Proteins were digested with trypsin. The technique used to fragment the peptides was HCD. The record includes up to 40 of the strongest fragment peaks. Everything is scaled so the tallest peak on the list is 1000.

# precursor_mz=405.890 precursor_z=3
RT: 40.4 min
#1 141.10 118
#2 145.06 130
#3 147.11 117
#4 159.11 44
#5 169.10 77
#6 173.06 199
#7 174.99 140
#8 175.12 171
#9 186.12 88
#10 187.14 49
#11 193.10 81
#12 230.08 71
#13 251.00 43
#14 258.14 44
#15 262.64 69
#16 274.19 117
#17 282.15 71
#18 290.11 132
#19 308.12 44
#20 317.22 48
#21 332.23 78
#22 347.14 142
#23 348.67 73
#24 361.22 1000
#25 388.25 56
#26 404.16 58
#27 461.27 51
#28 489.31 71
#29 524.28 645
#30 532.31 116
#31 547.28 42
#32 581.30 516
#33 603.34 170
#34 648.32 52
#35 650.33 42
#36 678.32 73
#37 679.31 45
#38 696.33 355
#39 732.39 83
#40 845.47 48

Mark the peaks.
141.10 is a2, 147.11 is y1, 169.10 is b2, 258.14 is y4-NH3 2+, 332.23 is y2, 461.27 is y3, 524.28 is y9 2+, 532.31 is y4, 603.34 is y5, 732.39 is y6, 845.47 is y7

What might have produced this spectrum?
APTTLEAAEK[Carbamidomethyl]K [85%]